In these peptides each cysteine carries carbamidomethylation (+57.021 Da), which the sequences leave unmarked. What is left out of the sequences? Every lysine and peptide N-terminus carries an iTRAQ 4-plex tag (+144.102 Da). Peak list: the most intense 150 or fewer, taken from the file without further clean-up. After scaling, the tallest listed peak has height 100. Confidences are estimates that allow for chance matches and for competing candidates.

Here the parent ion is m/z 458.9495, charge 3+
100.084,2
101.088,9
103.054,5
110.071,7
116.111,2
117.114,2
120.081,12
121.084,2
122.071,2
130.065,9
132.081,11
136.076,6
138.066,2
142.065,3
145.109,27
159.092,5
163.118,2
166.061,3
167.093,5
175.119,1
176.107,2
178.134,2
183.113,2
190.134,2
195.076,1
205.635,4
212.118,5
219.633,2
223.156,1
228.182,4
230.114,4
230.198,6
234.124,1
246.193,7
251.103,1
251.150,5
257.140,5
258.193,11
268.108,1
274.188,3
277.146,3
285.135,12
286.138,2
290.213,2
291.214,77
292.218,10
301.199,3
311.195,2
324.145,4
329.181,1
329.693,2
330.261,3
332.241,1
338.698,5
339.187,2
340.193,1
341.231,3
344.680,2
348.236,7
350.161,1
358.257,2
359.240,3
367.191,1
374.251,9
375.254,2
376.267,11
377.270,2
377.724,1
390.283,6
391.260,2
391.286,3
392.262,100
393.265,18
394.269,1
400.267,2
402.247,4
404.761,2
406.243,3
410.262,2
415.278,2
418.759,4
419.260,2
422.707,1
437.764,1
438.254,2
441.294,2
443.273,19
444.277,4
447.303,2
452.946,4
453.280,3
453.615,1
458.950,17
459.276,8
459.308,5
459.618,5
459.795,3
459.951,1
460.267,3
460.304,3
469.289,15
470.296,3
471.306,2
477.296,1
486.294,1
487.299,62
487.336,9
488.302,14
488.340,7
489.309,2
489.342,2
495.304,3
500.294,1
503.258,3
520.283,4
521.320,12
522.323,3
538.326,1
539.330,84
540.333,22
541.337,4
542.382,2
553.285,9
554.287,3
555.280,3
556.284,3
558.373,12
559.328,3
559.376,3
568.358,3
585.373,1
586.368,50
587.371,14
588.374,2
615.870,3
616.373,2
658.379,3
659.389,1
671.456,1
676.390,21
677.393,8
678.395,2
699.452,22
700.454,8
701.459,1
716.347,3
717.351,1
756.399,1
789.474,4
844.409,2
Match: ITQVLHFTK, probability 0.99
Calculated monoisotopic mass: 1373.8275 Da; Error: -0.6 ppm; Backbone bonds with an ion: 8 of 8; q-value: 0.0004; Residues whose order the peaks leave open: none
Annotation:
ion	m/z
y2	392.262
y3	539.330
y1	291.214
b3	487.299
b4	586.368
tag ion	145.109
b5	699.452
y3 iso1	540.333
y4	676.390
y2 iso1	393.265
p^3	458.950
b3-H2O	469.289
b3 iso1	488.302
b4 iso1	587.371
y3-H2O	521.320
imm F	120.081
internal HF	285.135
a4	558.373
b1	258.193
y1 iso1	292.218
y2-H2O	374.251
b5 iso1	700.454
y4 iso1	677.393
imm H	110.071
a1	230.198
y4^2	338.698
internal HF-CO	257.140
internal LH	251.150
internal TQ	230.114
b6^2	418.759
y3 iso2	541.337
p-H2O^3	452.946
y5	789.474
b2	359.240
y3-H2O iso1	522.323
y4-H2O	658.379
y1-NH3	274.188
a4 iso1	559.376
b3-H2O iso1	470.296
b2-H2O	341.231
b4-H2O	568.358
y8^2	559.328
p-H2O^3 iso1	453.280
reporter	116.111
b4 iso2	588.374
imm F iso1	121.084
b3 iso2	489.309
y4-H2O^2	329.693
b6^2 iso1	419.260
y2-H2O iso1	375.254
internal HF iso1	286.138
reporter	117.114
y4 iso2	678.395
y7-NH3^2	500.294
y2 iso2	394.269
internal TQV	329.181
a5	671.456
b5 iso2	701.459
p-H2O^3 iso2	453.615
internal LH-CO	223.156

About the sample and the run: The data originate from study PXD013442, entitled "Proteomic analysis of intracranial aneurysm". The sample under study is from Homo sapiens. Recorded for this sample: material: brain vessel tissue; groups in itraq mix: control and three intracranial aneurysm subgroups (pooled). Proteins were digested with trypsin. Spectra were acquired by HCD fragmentation; the instrument was LTQ Orbitrap.